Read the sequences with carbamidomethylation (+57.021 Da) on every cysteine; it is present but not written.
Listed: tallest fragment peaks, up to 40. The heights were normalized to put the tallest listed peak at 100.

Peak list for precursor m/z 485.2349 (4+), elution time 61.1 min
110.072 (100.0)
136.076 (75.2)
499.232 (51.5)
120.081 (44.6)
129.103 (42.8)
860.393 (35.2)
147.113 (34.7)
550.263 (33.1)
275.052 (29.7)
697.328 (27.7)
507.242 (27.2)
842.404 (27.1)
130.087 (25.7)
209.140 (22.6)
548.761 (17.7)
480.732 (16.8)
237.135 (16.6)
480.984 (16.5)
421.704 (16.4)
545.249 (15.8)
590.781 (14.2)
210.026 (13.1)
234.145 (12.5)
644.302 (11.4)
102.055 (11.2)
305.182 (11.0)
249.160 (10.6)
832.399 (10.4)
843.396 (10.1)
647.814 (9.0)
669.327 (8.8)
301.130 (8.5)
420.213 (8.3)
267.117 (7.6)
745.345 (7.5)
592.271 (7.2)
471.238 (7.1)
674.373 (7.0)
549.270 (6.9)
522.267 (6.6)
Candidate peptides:
  RYTEFYHVPTHSDASK (confidence 99%)
Mods: none | Molecular formula: C87H124N24O27 | Precursor mass error: +1.9 ppm | Share of listed intensity explained: 88% | Source protein: PDZ and LIM domain protein 5 (PDLIM5, Q96HC4) | Residues: 246-261 | Protein's organism: Homo sapiens
Ions assigned:
- Imm-H, 110.072
- Imm-Y, 136.076
- b7++, 499.232
- Imm-F, 120.081
- y1-H2O, 129.103
- b6, 860.393
- y1, 147.113
- b4, 550.263
- b5, 697.328
- y5, 507.242
- y8, 842.404
- y1-NH3, 130.087
- HV-CO internal, 209.140
- b8++, 548.761
- p-H2O++++, 480.732
- HV internal, 237.135
- p-NH3++++, 480.984
- y8++, 421.704
- b13+++, 545.249
- y2, 234.145
- y6, 644.302
- Imm-E, 102.055
- y3, 305.182
- a6, 832.399
- b10++, 647.814
- YH internal, 301.130
- y4, 420.213
- b4-NH3++, 267.117
- y7, 745.345
- y9++, 471.238
- a4, 522.267

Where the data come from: In terms of species, the sample is from Homo sapiens. Sample details: method: Q Exactive, LC-MS/MS. Fragmentation type: HCD.